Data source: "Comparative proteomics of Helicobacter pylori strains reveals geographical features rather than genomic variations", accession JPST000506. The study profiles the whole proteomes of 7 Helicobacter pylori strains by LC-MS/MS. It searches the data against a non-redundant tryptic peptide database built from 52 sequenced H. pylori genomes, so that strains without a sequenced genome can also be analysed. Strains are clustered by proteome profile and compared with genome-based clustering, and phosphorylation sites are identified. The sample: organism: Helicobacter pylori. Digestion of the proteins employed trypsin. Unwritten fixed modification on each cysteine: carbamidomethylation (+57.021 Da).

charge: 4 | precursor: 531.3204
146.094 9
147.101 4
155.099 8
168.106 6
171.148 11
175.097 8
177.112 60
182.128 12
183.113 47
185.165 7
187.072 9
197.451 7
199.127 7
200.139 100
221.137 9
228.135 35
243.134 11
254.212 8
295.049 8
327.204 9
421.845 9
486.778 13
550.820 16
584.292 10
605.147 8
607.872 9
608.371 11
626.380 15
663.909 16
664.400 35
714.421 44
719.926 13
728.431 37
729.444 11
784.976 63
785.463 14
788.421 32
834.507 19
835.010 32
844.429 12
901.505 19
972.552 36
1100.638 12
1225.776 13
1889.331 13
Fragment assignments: 788.421 -> y6; 901.505 -> y7; 972.552 -> y8; 486.778 -> y8 2+; 1100.638 -> y9; 550.820 -> y9 2+; 663.909 -> y11 2+; 728.431 -> y12 2+; 784.976 -> y13 2+; 834.507 -> y14 2+; 228.135 -> b2; 719.926 -> y12-NH3 2+; 200.139 -> a2; 243.134 -> LE internal; 327.204 -> QVV internal; 835.010 -> y14 2+ isotope
Likeliest peptide: NIQVVLELLKALEENRLK
Probability correct: 0.99
Precursor error: +0.2 ppm; Explained intensity: 52%; Cleavages seen: 9 of 17; Source protein: 2,3,4,5-tetrahydropyridine-2,6-dicarboxylate N-succinyltransferase (dapD, O25343); Residues: 108-125; Order not shown by the fragments: N1-I2, Q3-V4, E13-K18